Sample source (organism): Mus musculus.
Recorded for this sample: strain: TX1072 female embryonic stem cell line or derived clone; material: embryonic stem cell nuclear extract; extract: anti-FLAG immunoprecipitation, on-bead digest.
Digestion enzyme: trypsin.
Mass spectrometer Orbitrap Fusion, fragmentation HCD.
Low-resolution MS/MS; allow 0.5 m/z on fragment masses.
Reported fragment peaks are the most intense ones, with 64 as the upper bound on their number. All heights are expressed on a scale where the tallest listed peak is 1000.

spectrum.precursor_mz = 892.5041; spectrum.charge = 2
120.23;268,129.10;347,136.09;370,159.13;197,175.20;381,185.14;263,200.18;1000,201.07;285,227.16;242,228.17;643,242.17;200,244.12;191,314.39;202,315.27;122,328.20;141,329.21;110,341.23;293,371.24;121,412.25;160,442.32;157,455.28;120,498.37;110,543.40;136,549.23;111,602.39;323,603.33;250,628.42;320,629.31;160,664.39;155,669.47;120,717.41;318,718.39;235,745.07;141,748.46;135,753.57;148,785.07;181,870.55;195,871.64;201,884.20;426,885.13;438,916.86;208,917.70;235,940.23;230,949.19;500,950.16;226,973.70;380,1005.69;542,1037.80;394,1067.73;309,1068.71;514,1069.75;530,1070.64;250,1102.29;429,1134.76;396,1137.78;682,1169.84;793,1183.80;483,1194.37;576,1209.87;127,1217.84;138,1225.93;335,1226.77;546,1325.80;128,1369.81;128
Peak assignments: 175.20 (y1 +R); 1067.73 (y11); 244.12 (b2 +SR); 602.39 (b6); 717.41 (b7 +D); 543.40 (b11^2+); 498.37 (y5-17); 227.16 (b2-17); 328.20 (b3-17 or y3-17)
Proposed peptide: SRTAADDAALLLAGLGLR (0.90)
PTMs: none | Molecular formula: C76H134N24O25 | Calculated mass: 1782.9952 Da | Error: -0.9 ppm | Backbone bonds with an ion: 5 of 17 | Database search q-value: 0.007 | Taxon: Mus musculus | Residues the ladder does not order: S1-R2, T3-D6, A8-L11, L12-L17